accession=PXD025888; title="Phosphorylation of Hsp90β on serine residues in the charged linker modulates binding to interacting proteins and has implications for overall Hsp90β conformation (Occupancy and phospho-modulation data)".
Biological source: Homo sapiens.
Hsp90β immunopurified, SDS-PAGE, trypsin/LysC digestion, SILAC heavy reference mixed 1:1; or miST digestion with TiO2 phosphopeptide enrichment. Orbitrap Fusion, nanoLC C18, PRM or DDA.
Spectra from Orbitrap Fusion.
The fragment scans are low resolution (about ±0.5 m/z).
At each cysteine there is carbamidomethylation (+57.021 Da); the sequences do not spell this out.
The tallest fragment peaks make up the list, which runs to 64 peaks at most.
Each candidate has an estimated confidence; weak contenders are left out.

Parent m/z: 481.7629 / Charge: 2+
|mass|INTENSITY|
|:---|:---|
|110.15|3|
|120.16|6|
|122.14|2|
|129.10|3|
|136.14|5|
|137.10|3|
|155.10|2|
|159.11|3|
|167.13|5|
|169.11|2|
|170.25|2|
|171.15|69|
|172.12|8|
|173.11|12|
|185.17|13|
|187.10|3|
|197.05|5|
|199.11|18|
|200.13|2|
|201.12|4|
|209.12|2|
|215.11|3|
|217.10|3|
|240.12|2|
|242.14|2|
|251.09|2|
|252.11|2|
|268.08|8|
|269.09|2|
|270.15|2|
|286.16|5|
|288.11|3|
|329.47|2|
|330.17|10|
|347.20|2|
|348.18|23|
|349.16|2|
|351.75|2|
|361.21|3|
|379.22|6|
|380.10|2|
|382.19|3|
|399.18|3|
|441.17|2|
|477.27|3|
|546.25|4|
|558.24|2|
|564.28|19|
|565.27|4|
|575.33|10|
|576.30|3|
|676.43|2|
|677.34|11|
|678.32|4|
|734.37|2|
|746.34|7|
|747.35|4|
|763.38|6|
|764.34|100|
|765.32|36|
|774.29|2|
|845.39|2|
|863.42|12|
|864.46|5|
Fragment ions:
mz,ion
136.14,imm(Y)
167.13,y1-H2O
171.15,a2
185.17,y1
199.11,b2
268.08,b3-H2O
286.16,b3
330.17,y2-H2O
348.18,y2
399.18,b4
477.27,y3
546.25,y4-H2O
564.28,y4
565.27,y4 isotope
677.34,y5
678.32,y5 isotope
746.34,y6-H2O
764.34,y6
765.32,y6 isotope
845.39,y7-H2O
863.42,y7
864.46,y7 isotope
Candidate: VVSLSEYR[Label:13C(6)15N(4)]
Conf.: 0.99
PTMs: a heavy SILAC label on R8
Monoisotopic mass: 961.5108 Da
Precursor mass error: +0.4 ppm
Share of listed intensity explained: 72%
Backbone bonds with an ion: 7 of 7
Protein: Nucleolar protein 56 (NOP56, O00567)
Protein's organism: Homo sapiens